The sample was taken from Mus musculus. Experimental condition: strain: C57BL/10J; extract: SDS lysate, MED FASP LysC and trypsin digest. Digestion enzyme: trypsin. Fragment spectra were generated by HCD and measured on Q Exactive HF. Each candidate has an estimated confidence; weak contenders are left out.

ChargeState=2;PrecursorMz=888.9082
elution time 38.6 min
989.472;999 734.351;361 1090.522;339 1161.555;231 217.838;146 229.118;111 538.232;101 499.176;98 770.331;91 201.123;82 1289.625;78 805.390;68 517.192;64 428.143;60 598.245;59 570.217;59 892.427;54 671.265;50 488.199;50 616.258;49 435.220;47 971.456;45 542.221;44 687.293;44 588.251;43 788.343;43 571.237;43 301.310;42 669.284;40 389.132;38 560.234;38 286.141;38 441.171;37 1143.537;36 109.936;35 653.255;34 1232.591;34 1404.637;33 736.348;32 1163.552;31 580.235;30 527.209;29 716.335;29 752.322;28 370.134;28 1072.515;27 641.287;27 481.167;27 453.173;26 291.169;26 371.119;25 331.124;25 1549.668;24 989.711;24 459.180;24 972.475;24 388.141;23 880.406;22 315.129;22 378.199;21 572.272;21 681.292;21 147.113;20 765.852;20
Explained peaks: y1+ at 147.113 | y3+ at 291.169 | y4+ at 378.199 | y5+ at 435.220 | y6+ at 538.232 | y8+ at 734.351 | y9+ at 805.390 | y10+ at 892.427 | y11+ at 989.472 | y12+ at 1090.522 | y13+ at 1161.555 | y14+ at 1232.591 | y15+ at 1289.625 | y16+ at 1404.637 | b2+ at 229.118 | b3+ at 286.141 | b5+ at 488.199 | b7+ at 616.258 | b8+ at 687.293 | b9+ at 788.343 | y8-H2O+ at 716.335 | y11-H2O+ at 971.456 | y12-H2O+ at 1072.515 | y13-H2O+ at 1143.537 | y13-H2O++ at 572.272 | y18-H2O++ at 765.852 | b6-H2O+ at 527.209 | b7-H2O+ at 598.245 | b8-H2O+ at 669.284 | b9-H2O+ at 770.331 | a2+ at 201.123 | prec-NH3++ at 880.406 | int. N(deam)GAA at 315.129 | int. SN(deam)GA at 331.124 | int. EGSN(deam) at 389.132
Hits:
#1 VEGSN(deam)GAATPSAPVCGSGSK (confidence 0.99)
PTMs: deamidation on N5
Theoretical neutral mass: 1775.7996 Da
Mass error: +1.3 ppm
Bond coverage: 16 of 19
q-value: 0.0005
Protein match: SRC kinase signaling inhibitor 1 (Srcin1, Q9QWI6)
Residues: 667-686
Neutral mass: 1775.802 Da
Order not fixed by the main ion series: V1-E2, P13-V14, G18-S19